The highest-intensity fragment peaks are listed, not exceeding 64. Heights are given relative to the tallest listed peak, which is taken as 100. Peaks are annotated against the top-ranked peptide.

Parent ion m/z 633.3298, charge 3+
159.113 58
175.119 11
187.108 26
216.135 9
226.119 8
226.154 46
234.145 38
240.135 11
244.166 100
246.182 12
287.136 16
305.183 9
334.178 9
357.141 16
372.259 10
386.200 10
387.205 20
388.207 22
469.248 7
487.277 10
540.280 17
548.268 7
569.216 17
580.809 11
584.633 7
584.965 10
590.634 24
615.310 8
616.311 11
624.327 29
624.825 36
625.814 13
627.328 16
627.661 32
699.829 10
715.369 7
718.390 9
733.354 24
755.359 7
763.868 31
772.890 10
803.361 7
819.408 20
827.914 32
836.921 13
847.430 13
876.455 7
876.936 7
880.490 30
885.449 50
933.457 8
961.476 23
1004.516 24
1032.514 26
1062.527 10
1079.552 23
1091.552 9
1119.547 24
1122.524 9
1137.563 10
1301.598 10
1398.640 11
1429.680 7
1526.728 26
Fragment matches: y2 +PK 244.17, y3 +K 372.26, y12++ 715.37, y13++ +D 772.89, y14++ +Q 836.92, y15++ +P 885.45, y15+++ 590.63, b2 +KP 226.15, b4 +QD 469.25, b11++ 625.81, b13 +FE 1526.73, b13++ 763.87, b14++ +K 827.91, b15++ +P 876.46, y15-NH3++ 876.94, b4-H2O++ 226.12, b13-NH3++ 755.36, b14-NH3++ 819.41, precursor-H2O+++ 627.33, precursor-NH3+++ 627.66
Sequence: KPQDNLRPEGDFEKPK [99%]
Modifications: none | Precursor error: -0.9 ppm | Share of listed intensity explained: 39% | Observed mass: 1896.968 Da | Residues the ladder does not order: N5-D11, F12-E13
Looks chimeric with: SVFIRDENASK (2+, m/z 633.33): b2 187.11, y2 234.15, y3 305.18, b3 334.18, y5 548.27, b6 718.39, b7 847.43, b8 961.48, b9 1032.51, y9 1079.55, b10 1119.55

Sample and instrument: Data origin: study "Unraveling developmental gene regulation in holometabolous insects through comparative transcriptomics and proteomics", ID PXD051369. The origin of the sample is Bombyx mori. The sample: material: whole animal; time: pupa, day 3 post-pupation; stage: pupa. Digestion was done with trypsin. Note that the data were acquired on Orbitrap Exploris 480 with HCD fragmentation.